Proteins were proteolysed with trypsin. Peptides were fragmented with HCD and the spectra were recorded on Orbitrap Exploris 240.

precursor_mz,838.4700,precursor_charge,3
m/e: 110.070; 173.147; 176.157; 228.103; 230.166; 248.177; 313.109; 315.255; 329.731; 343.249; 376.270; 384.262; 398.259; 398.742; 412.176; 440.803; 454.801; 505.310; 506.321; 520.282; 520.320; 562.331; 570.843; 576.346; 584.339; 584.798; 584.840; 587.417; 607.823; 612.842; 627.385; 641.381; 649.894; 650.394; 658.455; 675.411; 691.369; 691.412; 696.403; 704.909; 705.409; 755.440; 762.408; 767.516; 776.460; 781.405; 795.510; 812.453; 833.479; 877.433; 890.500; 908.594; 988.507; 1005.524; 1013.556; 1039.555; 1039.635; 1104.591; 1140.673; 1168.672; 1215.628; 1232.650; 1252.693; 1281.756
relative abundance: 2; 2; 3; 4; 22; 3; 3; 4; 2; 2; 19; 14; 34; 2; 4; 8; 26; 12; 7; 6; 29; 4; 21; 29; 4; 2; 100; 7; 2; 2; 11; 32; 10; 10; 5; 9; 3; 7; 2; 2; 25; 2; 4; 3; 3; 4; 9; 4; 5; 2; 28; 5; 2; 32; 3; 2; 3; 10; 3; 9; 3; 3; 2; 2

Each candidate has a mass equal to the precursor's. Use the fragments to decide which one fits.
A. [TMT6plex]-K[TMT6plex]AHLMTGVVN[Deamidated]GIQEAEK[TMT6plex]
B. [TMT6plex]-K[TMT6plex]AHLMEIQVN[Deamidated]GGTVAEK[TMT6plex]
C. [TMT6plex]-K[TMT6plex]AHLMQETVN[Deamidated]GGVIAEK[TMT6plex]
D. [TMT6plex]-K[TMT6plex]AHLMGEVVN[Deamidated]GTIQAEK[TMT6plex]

Option B: [TMT6plex]-K[TMT6plex]AHLMEIQVN[Deamidated]GGTVAEK[TMT6plex]. A count of matched b and y ions gives 14 for A, 25 for B, 12 for C and 12 for D.

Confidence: 99%
Peaks accounted for: H immonium = 110.070, tag ion = 230.166, b2++ = 329.731, y1 = 376.270, b3++ = 398.259, b4++ = 454.801, y2 = 505.310, b5++ = 520.320, y3 = 576.346, b6++ = 584.840, b1 = 587.417, y10-H2O++ = 607.823, b7++ = 641.381, b2 = 658.455, y4 = 675.411, b8-H2O++ = 696.403, b8++ = 705.409, a3 = 767.516, y5 = 776.460, b3 = 795.510, b10++ = 812.453, y6 = 833.479, y7 = 890.500, b4 = 908.594, y8-NH3 = 988.507, y8 = 1005.524, b5 = 1039.635, y9 = 1104.591, a6 = 1140.673, b6 = 1168.672, y10-NH3 = 1215.628, y10 = 1232.650, b7 = 1281.756